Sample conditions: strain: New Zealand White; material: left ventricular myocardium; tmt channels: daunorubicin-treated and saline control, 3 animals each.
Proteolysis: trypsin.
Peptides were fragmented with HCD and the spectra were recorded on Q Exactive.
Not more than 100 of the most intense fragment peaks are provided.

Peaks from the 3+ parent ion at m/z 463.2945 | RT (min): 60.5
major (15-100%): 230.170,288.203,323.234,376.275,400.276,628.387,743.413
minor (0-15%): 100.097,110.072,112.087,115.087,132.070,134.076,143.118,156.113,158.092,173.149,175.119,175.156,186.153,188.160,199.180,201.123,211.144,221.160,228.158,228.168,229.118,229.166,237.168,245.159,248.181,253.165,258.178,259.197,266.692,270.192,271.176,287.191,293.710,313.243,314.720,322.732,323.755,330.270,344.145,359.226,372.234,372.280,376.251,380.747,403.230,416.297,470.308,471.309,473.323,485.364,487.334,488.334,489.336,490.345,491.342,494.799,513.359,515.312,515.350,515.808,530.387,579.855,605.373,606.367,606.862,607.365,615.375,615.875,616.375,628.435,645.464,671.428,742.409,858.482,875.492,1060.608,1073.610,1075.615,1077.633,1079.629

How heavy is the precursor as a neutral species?
In daltons, 1386.862, from (m/z − 1.00728) × 3.

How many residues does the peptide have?
It contains 8 residues.

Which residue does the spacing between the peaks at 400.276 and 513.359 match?
Spacing 113.083 -> leucine or isoleucine (L/I), residue mass 113.084.

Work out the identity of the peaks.
112.087 imm(R-17) | 201.123 LD-28 internal | 229.118 LD internal | 230.170 cleaved tag | 258.178 y2-17^2+ | 259.197 a1 | 266.692 y2^2+ | 270.192 LR internal | 287.191 b1 | 314.720 y3-17^2+ | 323.234 y3^2+ | 344.145 LDD internal | 372.234 y4-17^2+ | 372.280 a2 | 376.275 y1 | 380.747 y4^2+ | 400.276 b2 | 485.364 a3 | 494.799 y6^2+ | 513.359 b3 | 515.350 y2-17 | 628.387 b4 | 628.435 y3-17 | 645.464 y3 | 743.413 b5 | 858.482 y5-17

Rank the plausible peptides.
[TMT6plex]-GLLDDLRK[TMT6plex] (firm, 99%)

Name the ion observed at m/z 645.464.
Identity of m/z 645.464: y3 - the last 3 residues (LRK), charge 1+.

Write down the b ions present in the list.
b1, b2, b3, b4 and b5.

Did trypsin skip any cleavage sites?
1 missed: after R7.